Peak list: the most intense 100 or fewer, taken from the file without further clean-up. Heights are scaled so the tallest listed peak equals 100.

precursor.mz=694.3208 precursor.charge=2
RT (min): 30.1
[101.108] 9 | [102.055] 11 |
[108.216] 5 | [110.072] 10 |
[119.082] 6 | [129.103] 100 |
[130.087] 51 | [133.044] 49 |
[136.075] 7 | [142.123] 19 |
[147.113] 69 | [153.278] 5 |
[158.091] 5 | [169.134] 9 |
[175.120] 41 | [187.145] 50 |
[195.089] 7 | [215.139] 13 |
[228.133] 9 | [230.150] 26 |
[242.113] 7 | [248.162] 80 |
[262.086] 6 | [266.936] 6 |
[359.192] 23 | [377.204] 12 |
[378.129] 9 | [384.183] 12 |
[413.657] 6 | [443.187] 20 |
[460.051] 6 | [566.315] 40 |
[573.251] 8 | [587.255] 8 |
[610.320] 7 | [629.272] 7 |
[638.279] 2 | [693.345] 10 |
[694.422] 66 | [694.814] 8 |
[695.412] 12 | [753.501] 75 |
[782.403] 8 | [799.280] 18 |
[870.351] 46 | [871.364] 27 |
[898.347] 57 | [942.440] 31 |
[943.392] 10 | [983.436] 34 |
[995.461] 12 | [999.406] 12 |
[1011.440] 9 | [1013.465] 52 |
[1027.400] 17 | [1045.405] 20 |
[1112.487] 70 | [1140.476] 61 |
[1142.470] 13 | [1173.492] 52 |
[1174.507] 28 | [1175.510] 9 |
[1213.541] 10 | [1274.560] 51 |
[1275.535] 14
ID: not identified

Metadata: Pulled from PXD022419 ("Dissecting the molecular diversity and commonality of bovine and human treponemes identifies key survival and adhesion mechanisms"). Conditions of this sample: material: cell pellet. Peptides were generated by digestion with trypsin. Note that the instrument was Q Exactive.